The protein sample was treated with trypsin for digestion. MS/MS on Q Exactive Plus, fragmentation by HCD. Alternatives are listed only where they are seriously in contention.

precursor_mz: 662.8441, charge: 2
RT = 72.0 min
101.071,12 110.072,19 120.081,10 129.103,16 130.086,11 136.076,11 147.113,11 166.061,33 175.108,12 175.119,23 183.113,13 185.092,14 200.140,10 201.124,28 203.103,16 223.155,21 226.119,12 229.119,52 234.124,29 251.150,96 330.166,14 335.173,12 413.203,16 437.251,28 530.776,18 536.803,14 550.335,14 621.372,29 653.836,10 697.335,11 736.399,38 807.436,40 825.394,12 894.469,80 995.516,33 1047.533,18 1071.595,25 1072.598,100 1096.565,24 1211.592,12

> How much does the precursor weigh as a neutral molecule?
Computed: 1323.674 Da. Method: (m/z − 1.00728) × 2.

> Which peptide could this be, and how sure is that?
LDTTSADAIYVR
ID confidence: secure
Close rivals: none in contention

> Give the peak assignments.
y1 +R 175.119; y3 +YV 437.251; y4 +I 550.335; y5 +A 621.372; y6 +D 736.399; y7 +A 807.436; y8 +S 894.469; y9 +T 995.516; y10 +T 1096.565; y11 +D 1211.592; b2 +LD 229.119; b3 +T 330.166; b4-H2O 413.203; a2 201.124; precursor-H2O++ 653.836; internal-TT-CO 175.108; internal-TT-H2O 185.092; internal-TT 203.103; imm Y 136.076

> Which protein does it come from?
RE69804p (Tpr2, Q8IGL2), residues 226 to 237.

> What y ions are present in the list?
y1, y3, y4, y5, y6, y7, y8, y9, y10 and y11.

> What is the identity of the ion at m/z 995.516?
Ion y9 is the peak at m/z 995.516: the last 9 residues (TSADAIYVR), charge 1+.